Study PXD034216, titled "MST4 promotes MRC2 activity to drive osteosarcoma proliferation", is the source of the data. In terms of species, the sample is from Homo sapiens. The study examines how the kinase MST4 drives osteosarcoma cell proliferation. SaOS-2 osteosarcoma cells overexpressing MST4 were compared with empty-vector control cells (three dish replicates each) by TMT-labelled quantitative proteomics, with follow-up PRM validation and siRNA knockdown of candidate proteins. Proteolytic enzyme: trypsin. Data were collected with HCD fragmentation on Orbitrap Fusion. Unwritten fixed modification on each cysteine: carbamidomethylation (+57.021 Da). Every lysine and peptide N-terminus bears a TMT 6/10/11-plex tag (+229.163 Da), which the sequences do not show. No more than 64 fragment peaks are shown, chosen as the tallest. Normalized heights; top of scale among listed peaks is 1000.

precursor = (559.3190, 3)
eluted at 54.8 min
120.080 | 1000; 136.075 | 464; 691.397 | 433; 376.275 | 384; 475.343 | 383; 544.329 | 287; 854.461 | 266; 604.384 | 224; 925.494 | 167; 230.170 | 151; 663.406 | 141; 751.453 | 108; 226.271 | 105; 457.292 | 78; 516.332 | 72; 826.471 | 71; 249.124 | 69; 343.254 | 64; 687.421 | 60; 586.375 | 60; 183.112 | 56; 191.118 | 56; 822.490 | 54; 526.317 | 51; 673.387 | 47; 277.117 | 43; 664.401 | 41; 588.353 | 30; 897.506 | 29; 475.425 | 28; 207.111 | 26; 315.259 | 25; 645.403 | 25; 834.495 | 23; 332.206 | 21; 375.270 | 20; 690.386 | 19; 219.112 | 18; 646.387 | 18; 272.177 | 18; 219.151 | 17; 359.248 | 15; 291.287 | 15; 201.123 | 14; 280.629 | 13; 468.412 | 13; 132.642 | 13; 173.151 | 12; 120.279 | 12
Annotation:
y1	376.275
y2	475.343
y3	604.384
y4	751.453
y5	822.490
b1	343.254
b2	457.292
b3	544.329
b4	691.397
b5	854.461
b6	925.494
y1-NH3	359.248
y3-H2O	586.375
b3-H2O	526.317
b4-H2O	673.387
a1	315.259
a3	516.332
a4	663.406
a6	897.506
internal-AF-CO	191.118
internal-AF	219.112
internal-FE-CO	249.124
internal-FE	277.117
imm F	120.080
imm Y	136.075
intact tag	230.170
Assignment: INSFYAFEVK
Match confidence: 99%
Not ruled out: none close
Mods: only the fixed ones | Share of listed intensity explained: 88% | Bonds covered: 9 of 9 | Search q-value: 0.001 | Taxon: Homo sapiens